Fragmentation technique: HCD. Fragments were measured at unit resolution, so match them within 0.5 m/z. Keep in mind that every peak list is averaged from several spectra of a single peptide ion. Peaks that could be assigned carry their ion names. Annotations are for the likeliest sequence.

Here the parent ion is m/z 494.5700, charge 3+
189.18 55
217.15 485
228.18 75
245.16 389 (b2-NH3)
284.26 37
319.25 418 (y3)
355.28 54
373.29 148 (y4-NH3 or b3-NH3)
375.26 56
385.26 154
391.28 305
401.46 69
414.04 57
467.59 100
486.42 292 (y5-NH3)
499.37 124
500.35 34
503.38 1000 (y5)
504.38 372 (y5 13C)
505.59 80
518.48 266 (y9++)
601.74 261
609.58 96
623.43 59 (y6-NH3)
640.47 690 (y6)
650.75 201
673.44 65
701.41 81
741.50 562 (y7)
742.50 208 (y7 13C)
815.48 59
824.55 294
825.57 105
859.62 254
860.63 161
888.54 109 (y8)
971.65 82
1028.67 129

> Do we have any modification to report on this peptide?
Yes, specifically oxidation on M6.

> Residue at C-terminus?
Arginine, i.e. R.

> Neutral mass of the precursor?
Taking the proton mass 1.00728 off the m/z and then multiplying by 3 gives 1480.688 Da.

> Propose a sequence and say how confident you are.
* FNQGFM[Oxidation]THIASGR	99%